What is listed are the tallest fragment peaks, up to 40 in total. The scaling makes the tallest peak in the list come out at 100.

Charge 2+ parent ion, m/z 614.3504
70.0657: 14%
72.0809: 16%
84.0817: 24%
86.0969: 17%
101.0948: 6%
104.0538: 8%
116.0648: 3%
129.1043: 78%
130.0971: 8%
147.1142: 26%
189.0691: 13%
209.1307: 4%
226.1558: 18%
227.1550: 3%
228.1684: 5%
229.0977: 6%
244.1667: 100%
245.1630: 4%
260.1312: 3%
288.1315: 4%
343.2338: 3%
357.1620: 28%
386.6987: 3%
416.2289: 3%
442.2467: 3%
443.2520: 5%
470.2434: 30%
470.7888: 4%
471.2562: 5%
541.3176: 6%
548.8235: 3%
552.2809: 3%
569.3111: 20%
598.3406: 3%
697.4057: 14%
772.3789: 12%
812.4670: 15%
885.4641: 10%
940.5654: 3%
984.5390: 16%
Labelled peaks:
70.07: imm P
72.08: imm V
84.08: imm K-NH3
86.10: imm L/I
104.05: imm M
129.10: y1-H2O+
147.11: y1+
189.07: b2+
226.16: y2-H2O+
227.16: y2-H2O+ iso1
228.17: int(VK)
229.10: int(PM)
244.17: y2+
288.13: b3+
343.23: y3+
357.16: int(PMQ)
386.70: b7++
416.23: b4+
443.25: b8++
470.24: int(PMQL)
470.79: y8++
541.32: b10++
548.82: y10++
569.31: int(PMQLV)
772.38: b7+
812.47: y7+
885.46: b8+
940.57: y8+
984.54: b9+
Sequence: MGVKPMQLVPK (0.99)
Modified residues: none
Elemental formula: C55H98N14O13S2
Theoretical neutral mass: 1226.6879 Da
Error: -1.4 ppm
Intensity explained: 90%
Bonds covered: 8 of 10
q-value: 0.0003
Taxon: Apis mellifera
Neutral mass: 1226.686 Da

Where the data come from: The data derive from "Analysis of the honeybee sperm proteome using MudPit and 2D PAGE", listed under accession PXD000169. The origin of the sample is Apis mellifera. The sample: material: sperm; time: adult male, 2-3 weeks after emergence; method: MudPIT, strong cation exchange then C18, Agilent QTOF. Protease used: trypsin.